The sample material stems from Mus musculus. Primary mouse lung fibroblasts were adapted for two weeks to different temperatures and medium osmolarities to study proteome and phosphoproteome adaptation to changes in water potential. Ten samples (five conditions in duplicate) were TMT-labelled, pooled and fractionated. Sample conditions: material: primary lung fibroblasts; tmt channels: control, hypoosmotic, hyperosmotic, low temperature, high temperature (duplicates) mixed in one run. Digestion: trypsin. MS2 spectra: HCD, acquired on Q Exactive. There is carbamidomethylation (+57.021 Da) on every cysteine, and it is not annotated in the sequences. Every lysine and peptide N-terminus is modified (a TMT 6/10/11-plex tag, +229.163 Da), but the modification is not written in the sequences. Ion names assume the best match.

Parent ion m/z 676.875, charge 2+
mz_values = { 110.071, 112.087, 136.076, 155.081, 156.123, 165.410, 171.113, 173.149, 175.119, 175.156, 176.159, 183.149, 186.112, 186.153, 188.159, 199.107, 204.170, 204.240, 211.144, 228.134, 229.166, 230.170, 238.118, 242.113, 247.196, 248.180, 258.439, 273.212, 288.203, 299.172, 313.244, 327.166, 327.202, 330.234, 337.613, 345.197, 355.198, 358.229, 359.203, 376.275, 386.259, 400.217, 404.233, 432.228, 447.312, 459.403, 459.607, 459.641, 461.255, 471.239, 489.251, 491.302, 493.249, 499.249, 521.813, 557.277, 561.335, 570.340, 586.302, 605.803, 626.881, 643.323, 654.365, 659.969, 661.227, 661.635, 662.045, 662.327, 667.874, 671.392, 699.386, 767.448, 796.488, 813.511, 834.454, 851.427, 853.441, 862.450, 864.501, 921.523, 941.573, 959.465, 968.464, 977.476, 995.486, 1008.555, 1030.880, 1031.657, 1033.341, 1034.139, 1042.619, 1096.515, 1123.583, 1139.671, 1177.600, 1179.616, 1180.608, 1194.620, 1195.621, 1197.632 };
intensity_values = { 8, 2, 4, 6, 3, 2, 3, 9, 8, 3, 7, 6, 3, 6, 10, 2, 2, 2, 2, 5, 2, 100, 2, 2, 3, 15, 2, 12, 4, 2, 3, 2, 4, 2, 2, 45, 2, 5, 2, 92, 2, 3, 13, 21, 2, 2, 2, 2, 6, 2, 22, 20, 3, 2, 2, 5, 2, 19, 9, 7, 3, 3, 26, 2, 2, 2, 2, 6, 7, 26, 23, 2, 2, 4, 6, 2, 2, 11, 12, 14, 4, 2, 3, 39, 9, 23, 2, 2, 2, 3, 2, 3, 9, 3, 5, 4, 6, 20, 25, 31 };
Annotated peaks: 136.076 Imm-Y, 155.081 GP internal, 183.149 PI-CO internal, 211.144 PI internal, 230.170 cleaved tag, 242.113 SGP internal, 345.197 b1, 355.198 SGPI internal, 376.275 y1, 404.233 a2, 432.228 b2, 461.255 a3, 471.239 b3-H2O, 489.251 b3, 491.302 y2, 586.302 b4, 654.365 y3, 667.874 parent-H2O 2+, 671.392 a5, 699.386 b5, 767.448 y4, 834.454 a6, 862.450 b6, 864.501 y5, 921.523 y6, 959.465 b7-H2O, 977.476 b7, 1008.555 y7
First choice: DSGPIYDK
Confidence: 0.99
Also possible: -
PTMs: only the fixed ones | Formula: C55[13C]8H99N11[15N]2O19 | Monoisotopic mass: 1351.7389 Da | Backbone bonds with an ion: 7 of 7 | Measured neutral mass: 1351.735 Da